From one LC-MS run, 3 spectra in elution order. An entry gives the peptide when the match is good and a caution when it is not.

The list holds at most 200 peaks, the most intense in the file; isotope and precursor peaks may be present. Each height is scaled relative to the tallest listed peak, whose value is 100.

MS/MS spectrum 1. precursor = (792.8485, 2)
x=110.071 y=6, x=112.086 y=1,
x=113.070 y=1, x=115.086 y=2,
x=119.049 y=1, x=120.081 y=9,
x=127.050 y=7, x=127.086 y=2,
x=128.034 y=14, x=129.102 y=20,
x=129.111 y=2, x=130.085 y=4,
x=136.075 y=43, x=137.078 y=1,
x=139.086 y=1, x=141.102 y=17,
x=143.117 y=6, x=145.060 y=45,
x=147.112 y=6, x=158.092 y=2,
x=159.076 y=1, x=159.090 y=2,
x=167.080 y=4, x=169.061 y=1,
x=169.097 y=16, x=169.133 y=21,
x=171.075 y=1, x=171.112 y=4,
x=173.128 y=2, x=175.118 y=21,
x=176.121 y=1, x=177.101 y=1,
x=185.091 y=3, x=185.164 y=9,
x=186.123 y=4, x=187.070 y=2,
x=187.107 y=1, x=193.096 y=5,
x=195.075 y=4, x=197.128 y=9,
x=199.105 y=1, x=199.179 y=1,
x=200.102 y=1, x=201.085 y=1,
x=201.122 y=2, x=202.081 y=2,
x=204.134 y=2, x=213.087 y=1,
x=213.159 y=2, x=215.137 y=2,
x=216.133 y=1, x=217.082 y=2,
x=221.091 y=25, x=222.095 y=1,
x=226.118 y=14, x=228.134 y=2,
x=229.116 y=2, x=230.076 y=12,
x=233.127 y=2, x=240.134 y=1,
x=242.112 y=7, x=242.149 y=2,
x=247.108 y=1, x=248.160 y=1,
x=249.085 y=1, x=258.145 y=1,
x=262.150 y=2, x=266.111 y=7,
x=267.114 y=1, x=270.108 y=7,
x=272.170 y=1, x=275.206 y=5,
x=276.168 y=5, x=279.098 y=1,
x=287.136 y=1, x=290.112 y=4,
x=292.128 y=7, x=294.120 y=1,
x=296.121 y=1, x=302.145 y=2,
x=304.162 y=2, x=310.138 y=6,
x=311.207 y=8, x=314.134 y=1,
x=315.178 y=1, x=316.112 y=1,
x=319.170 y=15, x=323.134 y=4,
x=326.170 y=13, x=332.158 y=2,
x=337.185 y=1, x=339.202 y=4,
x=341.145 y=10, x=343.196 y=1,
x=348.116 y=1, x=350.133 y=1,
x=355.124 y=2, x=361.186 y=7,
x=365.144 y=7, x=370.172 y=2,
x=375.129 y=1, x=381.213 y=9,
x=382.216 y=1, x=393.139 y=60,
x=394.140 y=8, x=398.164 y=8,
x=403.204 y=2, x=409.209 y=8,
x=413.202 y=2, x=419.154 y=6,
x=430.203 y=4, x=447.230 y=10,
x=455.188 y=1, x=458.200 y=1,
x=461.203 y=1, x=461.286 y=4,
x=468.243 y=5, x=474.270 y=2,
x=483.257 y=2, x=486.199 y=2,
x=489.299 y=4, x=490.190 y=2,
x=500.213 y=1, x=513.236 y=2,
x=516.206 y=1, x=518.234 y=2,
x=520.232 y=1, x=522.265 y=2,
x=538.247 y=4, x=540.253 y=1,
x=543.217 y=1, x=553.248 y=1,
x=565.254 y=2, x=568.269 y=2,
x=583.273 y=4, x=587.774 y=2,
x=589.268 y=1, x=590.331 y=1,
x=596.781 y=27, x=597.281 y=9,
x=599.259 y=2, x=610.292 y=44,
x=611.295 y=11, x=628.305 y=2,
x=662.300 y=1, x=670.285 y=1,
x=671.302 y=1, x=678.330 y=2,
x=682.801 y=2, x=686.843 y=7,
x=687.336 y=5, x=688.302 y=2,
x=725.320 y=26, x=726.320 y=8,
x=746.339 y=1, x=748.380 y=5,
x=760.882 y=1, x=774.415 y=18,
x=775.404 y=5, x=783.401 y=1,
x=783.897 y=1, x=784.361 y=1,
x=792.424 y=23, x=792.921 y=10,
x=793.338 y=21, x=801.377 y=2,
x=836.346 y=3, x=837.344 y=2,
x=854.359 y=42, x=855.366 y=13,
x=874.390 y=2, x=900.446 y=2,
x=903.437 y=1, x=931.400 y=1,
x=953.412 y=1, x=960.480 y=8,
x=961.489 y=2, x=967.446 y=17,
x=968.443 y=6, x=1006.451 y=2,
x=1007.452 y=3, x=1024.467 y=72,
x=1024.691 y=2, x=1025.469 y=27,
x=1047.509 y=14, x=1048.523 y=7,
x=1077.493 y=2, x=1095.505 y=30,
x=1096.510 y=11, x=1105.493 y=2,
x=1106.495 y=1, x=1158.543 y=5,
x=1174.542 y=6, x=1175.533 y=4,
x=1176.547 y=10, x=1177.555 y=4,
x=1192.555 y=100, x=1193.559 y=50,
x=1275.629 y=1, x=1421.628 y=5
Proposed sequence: YGD(+57.02)PAGLEDYQGSR
Conf.: good
Ions assigned: [(1192.555, "y11"), (1024.467, "y9"), (393.139, "b3"), (1193.559, "y11 M+1"), (145.060, "internal GS"), (610.292, "y5"), (136.075, "Y immonium"), (854.359, "y7"), (1095.505, "y10"), (1025.469, "y9 M+1"), (596.781, "y11++"), (725.320, "y6"), (221.091, "b2"), (175.118, "y1"), (141.102, "internal PA-CO"), (967.446, "y8"), (169.097, "internal PA"), (319.170, "y3"), (226.118, "internal PAG"), (855.366, "y7 M+1"), (230.076, "internal GD(+57.02)"), (1096.510, "y10 M+1"), (611.295, "y5 M+1"), (341.145, "internal D(+57.02)PA"), (447.230, "y4"), (597.281, "y11++ M+1"), (398.164, "internal GD(+57.02)PA"), (394.140, "b3 M+1"), (726.320, "y6 M+1"), (292.128, "internal YQ"), (127.050, "internal GS-H2O"), (242.112, "internal D(+57.02)P-CO"), (270.108, "internal D(+57.02)P"), (365.144, "a3"), (143.117, "internal GL-CO"), (1174.542, "y11-H2O"), (968.443, "y8 M+1"), (468.243, "internal PAGLE"), (193.096, "a2"), (1421.628, "y13"), (171.112, "internal GL"), (583.273, "internal PAGLED"), (339.202, "internal PAGL"), (430.203, "y4-NH3"), (836.346, "y7-H2O"), (837.344, "y7-H2O M+1"), (682.801, "y12++"), (158.092, "y1-NH3"), (490.190, "b4"), (242.149, "internal AGL"), (262.150, "y2"), (587.774, "y11-H2O++"), (202.081, "internal GD(+57.02)-CO"), (1006.451, "y9-H2O"), (302.145, "y3-NH3"), (1077.493, "y10-H2O"), (543.217, "b5-H2O"), (176.121, "y1 M+1"), (137.078, "Y immonium M+1"), (112.086, "R-NH3 immonium"), (279.098, "internal DY"), (375.129, "b3-H2O"), (222.095, "b2 M+1")]

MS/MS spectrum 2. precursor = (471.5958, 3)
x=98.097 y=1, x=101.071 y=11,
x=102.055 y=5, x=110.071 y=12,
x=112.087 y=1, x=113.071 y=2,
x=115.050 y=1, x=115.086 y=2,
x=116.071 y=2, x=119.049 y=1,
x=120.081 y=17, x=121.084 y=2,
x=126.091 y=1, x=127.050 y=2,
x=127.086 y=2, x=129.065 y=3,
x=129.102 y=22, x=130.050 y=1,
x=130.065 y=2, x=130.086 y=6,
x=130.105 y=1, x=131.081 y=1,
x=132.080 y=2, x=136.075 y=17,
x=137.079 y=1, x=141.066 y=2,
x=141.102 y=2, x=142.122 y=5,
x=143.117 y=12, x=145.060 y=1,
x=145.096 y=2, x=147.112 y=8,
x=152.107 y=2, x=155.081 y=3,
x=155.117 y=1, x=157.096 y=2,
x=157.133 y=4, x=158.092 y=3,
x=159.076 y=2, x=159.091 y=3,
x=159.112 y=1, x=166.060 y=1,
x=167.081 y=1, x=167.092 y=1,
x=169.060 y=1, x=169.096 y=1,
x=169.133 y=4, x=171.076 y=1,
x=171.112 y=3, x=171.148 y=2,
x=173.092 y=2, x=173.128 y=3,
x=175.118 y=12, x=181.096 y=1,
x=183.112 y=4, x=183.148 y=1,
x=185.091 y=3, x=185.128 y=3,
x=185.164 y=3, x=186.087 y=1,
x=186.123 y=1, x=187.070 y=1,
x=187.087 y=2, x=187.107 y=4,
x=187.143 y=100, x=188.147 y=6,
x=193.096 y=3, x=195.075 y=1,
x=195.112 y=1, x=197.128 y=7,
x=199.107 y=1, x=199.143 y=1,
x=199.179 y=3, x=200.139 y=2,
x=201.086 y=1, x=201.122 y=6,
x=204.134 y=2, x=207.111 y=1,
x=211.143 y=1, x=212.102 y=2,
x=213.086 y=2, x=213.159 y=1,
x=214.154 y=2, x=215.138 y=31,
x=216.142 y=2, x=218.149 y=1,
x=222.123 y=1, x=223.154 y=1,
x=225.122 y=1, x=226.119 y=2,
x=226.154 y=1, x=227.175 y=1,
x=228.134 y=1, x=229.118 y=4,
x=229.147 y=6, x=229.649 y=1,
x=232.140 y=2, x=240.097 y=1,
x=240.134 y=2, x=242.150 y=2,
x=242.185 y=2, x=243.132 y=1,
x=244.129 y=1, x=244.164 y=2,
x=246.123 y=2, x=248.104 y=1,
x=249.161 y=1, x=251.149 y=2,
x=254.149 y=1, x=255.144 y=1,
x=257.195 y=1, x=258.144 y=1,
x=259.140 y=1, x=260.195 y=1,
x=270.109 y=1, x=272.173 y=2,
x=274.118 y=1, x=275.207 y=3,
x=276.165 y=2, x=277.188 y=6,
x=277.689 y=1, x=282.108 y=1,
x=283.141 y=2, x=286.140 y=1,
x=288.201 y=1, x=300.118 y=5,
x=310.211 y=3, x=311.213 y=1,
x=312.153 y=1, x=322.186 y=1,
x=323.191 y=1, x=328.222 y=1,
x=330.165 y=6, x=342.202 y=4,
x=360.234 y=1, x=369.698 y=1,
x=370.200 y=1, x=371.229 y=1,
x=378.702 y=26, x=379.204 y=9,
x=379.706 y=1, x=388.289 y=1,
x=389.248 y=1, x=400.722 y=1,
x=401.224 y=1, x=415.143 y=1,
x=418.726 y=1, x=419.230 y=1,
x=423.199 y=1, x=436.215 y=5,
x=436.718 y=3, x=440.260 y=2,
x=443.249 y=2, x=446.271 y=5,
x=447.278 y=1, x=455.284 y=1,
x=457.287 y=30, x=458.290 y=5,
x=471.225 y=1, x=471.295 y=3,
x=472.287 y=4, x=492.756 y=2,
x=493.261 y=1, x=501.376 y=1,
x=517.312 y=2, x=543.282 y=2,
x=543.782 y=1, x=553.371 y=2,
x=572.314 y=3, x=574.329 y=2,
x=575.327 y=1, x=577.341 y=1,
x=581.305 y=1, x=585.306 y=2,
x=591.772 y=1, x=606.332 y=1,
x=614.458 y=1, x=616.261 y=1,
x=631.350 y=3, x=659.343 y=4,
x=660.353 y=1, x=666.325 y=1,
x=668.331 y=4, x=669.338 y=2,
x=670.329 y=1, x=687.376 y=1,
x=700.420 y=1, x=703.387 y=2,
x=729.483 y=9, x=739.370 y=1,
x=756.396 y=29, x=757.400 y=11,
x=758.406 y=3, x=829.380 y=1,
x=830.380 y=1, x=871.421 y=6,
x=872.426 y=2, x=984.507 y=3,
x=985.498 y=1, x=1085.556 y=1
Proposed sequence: TLLTLDPSDPK(+57.02)R
Conf.: fair
Ions assigned: [(187.143, "a2"), (215.138, "b2"), (457.287, "y3"), (756.396, "y6"), (378.702, "y6++"), (175.118, "y1"), (757.400, "y6 M+1"), (379.204, "y6++ M+1"), (197.128, "b2-H2O"), (229.147, "y3++"), (201.122, "internal LD-CO"), (330.165, "internal TLD"), (871.421, "y7"), (188.147, "a2 M+1"), (436.215, "y7++"), (300.118, "internal DPS"), (458.290, "y3 M+1"), (229.118, "internal LD"), (659.343, "y5"), (185.091, "internal PS"), (199.179, "internal LL-CO"), (984.507, "y8"), (572.314, "y4"), (310.211, "b3-H2O"), (158.092, "y1-NH3"), (436.718, "y7++ M+1"), (758.406, "y6 M+2"), (872.426, "y7 M+1"), (543.282, "y9++"), (440.260, "y3-NH3"), (157.096, "internal PS-CO"), (443.249, "internal LTLD"), (216.142, "b2 M+1"), (492.756, "y8++"), (213.086, "internal DP"), (369.698, "y6-H2O++"), (282.108, "internal DPS-H2O"), (112.087, "R-NH3 immonium"), (360.234, "y2"), (543.782, "y9++ M+1"), (739.370, "y6-NH3"), (493.261, "y8++ M+1"), (328.222, "b3"), (227.175, "internal LL"), (379.706, "y6++ M+2"), (167.081, "internal PS-H2O"), (370.200, "y6-H2O++ M+1"), (415.143, "internal DPSD"), (312.153, "internal TLD-H2O"), (1085.556, "y9"), (311.213, "b3-H2O M+1"), (229.649, "y3++ M+1")]

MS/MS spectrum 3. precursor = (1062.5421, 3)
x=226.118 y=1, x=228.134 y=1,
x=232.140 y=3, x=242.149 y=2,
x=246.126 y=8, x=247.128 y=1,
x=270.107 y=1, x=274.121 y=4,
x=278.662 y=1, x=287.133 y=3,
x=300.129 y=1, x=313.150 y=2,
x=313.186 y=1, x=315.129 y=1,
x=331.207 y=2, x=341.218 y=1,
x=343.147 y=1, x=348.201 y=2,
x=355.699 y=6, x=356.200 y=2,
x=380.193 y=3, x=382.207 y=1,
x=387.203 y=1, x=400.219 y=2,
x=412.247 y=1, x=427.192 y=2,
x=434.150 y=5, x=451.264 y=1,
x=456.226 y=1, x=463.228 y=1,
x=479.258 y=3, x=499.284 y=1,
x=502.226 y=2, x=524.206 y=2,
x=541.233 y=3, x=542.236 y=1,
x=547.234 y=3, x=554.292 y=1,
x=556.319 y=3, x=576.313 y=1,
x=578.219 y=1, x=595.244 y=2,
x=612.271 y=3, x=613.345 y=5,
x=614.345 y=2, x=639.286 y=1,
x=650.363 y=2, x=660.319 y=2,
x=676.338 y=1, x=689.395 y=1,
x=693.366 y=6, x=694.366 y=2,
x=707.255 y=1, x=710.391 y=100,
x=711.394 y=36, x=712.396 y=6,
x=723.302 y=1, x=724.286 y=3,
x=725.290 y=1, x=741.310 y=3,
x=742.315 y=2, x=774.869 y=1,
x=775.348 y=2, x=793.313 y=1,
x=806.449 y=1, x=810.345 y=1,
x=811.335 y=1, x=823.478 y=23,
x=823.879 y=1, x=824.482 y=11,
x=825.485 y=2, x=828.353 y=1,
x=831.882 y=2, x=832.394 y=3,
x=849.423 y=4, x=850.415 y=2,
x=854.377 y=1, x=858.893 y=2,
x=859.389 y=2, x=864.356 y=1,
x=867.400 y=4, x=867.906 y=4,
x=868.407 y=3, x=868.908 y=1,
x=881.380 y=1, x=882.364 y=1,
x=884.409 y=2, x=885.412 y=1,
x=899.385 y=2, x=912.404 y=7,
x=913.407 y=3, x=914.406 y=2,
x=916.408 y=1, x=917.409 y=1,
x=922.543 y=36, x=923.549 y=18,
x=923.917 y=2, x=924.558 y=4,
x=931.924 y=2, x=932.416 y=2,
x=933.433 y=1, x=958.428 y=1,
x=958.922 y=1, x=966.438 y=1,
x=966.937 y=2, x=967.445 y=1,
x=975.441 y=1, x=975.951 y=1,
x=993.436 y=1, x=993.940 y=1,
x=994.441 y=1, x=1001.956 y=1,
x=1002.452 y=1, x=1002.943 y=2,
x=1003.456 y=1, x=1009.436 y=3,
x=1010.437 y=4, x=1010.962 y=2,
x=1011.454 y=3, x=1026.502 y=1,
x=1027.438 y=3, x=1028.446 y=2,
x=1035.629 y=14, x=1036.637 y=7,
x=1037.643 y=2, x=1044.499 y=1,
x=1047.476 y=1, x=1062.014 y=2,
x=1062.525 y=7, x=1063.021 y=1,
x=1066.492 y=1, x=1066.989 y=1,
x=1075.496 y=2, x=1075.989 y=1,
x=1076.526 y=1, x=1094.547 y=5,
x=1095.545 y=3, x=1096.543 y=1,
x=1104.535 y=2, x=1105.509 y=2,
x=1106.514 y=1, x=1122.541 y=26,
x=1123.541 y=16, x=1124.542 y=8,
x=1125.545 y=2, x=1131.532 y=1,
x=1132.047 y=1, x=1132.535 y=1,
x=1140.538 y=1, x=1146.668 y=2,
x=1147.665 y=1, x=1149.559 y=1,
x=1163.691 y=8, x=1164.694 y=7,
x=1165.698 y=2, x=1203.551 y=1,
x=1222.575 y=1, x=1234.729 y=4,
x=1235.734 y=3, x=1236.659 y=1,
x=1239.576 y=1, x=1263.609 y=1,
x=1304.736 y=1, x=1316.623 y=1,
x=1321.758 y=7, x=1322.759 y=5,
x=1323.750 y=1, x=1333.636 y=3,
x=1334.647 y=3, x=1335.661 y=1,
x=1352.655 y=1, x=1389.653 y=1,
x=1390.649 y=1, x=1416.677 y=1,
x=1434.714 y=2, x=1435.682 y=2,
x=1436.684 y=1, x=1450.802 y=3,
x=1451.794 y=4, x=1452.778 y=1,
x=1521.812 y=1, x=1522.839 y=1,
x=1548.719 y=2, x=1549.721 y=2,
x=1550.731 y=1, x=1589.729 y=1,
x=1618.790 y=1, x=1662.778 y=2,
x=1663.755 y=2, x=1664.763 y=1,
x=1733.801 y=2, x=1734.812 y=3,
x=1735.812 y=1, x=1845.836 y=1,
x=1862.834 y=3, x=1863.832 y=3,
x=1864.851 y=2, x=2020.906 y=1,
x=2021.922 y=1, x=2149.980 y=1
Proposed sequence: C(+57.02)IC(+57.02)LLDHPIPNTNNAESAQIVIPGPQVGR as its M+2 isotope
Conf.: firm
Ions assigned: [(710.391, "y7"), (922.543, "y9"), (711.394, "y7 M+1"), (1122.541, "b9"), (823.478, "y8"), (923.549, "y9 M+1"), (1123.541, "b9 M+1"), (1035.629, "y10"), (824.482, "y8 M+1"), (246.126, "a2"), (1163.691, "y11"), (1124.542, "b9 M+2"), (1164.694, "y11 M+1"), (1036.637, "y10 M+1"), (1321.758, "y13"), (912.404, "b7"), (693.366, "y7-NH3"), (712.396, "y7 M+2"), (355.699, "y7++"), (1322.759, "y13 M+1"), (613.345, "y6"), (434.150, "b3"), (1094.547, "a9"), (1234.729, "y12"), (274.121, "b2"), (867.400, "b15++"), (867.906, "b15++ M+1"), (1451.794, "y14 M+1"), (924.558, "y9 M+2"), (1450.802, "y14"), (232.140, "y2"), (541.233, "internal PNTNN"), (612.271, "internal PNTNNA"), (1095.545, "a9 M+1"), (1235.734, "y12 M+1"), (547.234, "b4"), (1863.832, "b16 M+1"), (913.407, "b7 M+1"), (479.258, "internal LLDH"), (1333.636, "b11"), (1734.812, "b15 M+1"), (556.319, "y5"), (1334.647, "b11 M+1"), (1862.834, "b16"), (380.193, "internal PGPQ"), (868.407, "b15++ M+2"), (287.133, "internal SAQ"), (1733.801, "b15"), (884.409, "a7"), (1548.719, "b13"), (1146.668, "y11-NH3"), (1549.721, "b13 M+1"), (858.893, "b15-NH3++"), (825.485, "y8 M+2"), (859.389, "b15-NH3++ M+1"), (831.882, "b14++"), (775.348, "b6"), (1037.643, "y10 M+2"), (242.149, "internal QI"), (427.192, "internal PNTN"), (356.200, "y7++ M+1"), (400.219, "internal SAQI"), (313.150, "internal PNT"), (966.937, "b17-NH3++"), (1165.698, "y11 M+2"), (331.207, "y3"), (914.406, "b7 M+2"), (614.345, "y6 M+1"), (931.924, "b16++"), (348.201, "internal HPI"), (694.366, "y7-NH3 M+1"), (1125.545, "b9 M+3"), (1010.962, "b18++"), (1104.535, "b9-H2O"), (1662.778, "b14"), (660.319, "b5"), (2021.922, "b18 M+1"), (1002.452, "b18-H2O++ M+1"), (341.218, "internal QIV"), (1096.543, "a9 M+2"), (967.445, "b17-NH3++ M+1"), (1131.532, "b20++"), (975.441, "b17++"), (806.449, "y8-NH3"), (1066.989, "b19-NH3++ M+1"), (1335.661, "b11 M+2"), (2020.906, "b18"), (313.186, "internal AQI"), (1001.956, "b18-H2O++"), (412.247, "y8++"), (1735.812, "b15 M+2"), (1550.731, "b13 M+2"), (278.662, "y5++"), (463.228, "internal LDHP"), (226.118, "internal PQ"), (387.203, "internal IC(+57.02)L"), (315.129, "internal NAE"), (966.438, "b17-H2O++"), (885.412, "a7 M+1"), (1521.812, "y15"), (1147.665, "y11-NH3 M+1"), (1316.623, "b11-NH3"), (1845.836, "b16-NH3"), (975.951, "b17++ M+1"), (382.207, "internal GPQV"), (1304.736, "y13-NH3"), (542.236, "internal PNTNN M+1"), (868.908, "b15++ M+3"), (300.129, "internal NNA"), (247.128, "a2 M+1"), (228.134, "internal QV"), (774.869, "b13++"), (1066.492, "b19-NH3++"), (1416.677, "b12-H2O")]

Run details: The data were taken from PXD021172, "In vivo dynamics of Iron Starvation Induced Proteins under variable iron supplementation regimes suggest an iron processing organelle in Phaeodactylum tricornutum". Organism of origin: Phaeodactylum tricornutum. Sample details: material: cells. Digestion of the proteins employed trypsin. Measured on Q Exactive Plus.